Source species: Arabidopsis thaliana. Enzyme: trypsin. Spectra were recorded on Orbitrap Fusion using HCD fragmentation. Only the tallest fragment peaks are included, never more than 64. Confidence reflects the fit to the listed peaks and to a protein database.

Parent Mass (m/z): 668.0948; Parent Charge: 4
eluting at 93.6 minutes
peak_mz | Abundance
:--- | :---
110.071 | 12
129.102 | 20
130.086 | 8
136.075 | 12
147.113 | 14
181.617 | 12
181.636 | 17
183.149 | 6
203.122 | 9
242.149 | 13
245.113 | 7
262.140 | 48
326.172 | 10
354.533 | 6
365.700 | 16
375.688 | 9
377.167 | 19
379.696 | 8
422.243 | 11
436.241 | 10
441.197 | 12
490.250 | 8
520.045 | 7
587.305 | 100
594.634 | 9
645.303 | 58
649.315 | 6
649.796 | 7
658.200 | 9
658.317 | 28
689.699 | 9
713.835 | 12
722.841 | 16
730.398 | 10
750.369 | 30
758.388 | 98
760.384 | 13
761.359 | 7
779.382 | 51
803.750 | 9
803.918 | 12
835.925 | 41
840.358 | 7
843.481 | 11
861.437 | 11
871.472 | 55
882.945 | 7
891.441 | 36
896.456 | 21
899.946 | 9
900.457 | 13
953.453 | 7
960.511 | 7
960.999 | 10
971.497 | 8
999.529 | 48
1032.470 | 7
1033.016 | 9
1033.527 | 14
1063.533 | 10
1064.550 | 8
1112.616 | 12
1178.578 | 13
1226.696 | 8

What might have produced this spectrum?
MVREELLQLLEHDNAKYPLDDK, probability 99%

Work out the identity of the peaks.
147.113,y1
262.140,y2
377.167,y3
490.250,y4
587.305,y5
750.369,y6
375.688,y6(2+)
1178.578,y10
658.317,y11(2+)
722.841,y12(2+)
779.382,y13(2+)
835.925,y14(2+)
899.946,y15(2+)
645.303,b5
758.388,b6
379.696,b6(2+)
871.472,b7
436.241,b7(2+)
999.529,b8
1112.616,b9
803.918,b13(2+)
896.456,b15(2+)
960.511,b16(2+)
129.102,y1-18
130.086,y1-17
245.113,y2-17
861.437,y7-17
649.315,y11-18(2+)
713.835,y12-18(2+)
891.441,y15-17(2+)
1033.527,b17-17(2+)
203.122,a2
730.398,a6
843.481,a7
242.149,int(LQ)
326.172,int(PLD)
441.197,int(PLDD)
110.071,Imm-H
136.075,Imm-Y

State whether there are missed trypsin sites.
The missed-cleavage count is 2, with no cut after R3 and K16.

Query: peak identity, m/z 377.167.
It is y3 at m/z 377.167: the last 3 residues (DDK), charge 1+.

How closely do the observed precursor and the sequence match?
The mass error is -1.1 ppm, as the calculated m/z is 668.0955.

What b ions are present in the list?
b5, b6, b7, b8, b9, b13, b15 and b16.